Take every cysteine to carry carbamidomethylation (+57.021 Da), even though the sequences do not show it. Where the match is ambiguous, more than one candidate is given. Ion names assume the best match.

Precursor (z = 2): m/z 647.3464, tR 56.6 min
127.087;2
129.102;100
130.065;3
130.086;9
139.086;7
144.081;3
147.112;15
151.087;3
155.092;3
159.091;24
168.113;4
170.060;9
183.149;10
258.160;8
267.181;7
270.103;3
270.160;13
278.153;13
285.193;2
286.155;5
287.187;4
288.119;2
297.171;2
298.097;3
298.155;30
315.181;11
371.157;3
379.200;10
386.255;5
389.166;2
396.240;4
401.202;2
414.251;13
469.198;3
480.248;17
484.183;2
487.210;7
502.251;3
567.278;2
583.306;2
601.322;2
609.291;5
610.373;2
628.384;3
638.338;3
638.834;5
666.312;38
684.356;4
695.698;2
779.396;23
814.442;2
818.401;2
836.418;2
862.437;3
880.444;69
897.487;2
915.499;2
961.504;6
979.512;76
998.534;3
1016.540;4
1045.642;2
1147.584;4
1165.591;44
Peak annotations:
* 147.112 = y1 +K
* 278.153 = y2 +M
* 379.200 = y3 +T
* 480.248 = y4 +T
* 609.291 = y5 +E
* 666.312 = y6 +G
* 779.396 = y7 +I
* 880.444 = y8 +T
* 979.512 = y9 +V
* 1165.591 = y10 +W
* 315.181 = b2 +KW
* 414.251 = b3 +V
* 628.384 = b5 +TI
* 814.442 = b7 +GE
* 915.499 = b8 +T
* 1016.540 = b9 +T
* 1147.584 = b10 +M
* 129.102 = y1-H2O
* 130.086 = y1-NH3
* 862.437 = y8-H2O
* 961.504 = y9-H2O
* 297.171 = b2-H2O
* 298.155 = b2-NH3
* 396.240 = b3-H2O
* 610.373 = b5-H2O
* 897.487 = b8-H2O
* 998.534 = b9-H2O
* 287.187 = a2
* 386.255 = a3
* 638.338 = prec-H2O²⁺
* 638.834 = prec-NH3²⁺
* 258.160 = WV-CO internal
* 286.155 = WV internal
* 288.119 = GET internal
* 389.166 = GETT internal
* 401.202 = TIGE internal
* 159.091 = Imm-W
First choice: KWVTIGETTMK (99%)
Modifications: none
Mass error: -1.2 ppm
Share of listed intensity explained: 84%
Backbone bonds with an ion: 10 of 10
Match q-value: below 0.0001
Source protein: B-cell CLL/lymphoma 7 protein family member A (LOC113504572, A0A7E5WQW7)
Residues: 33-43
Measured neutral mass: 1292.678 Da
Order not shown by the fragments: none

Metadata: The sample is from Trichoplusia ni. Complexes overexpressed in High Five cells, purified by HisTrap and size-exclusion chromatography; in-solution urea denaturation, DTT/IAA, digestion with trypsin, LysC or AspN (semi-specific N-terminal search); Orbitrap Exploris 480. Sample conditions: strain: High Five cells; material: purified recombinant human UBR4/KCMF1/CALM1 complex with copurified insect proteins; extract: HisTrap affinity and size-exclusion purification. The sample was digested using trypsin. Spectra were recorded on Orbitrap Exploris 480 using HCD fragmentation.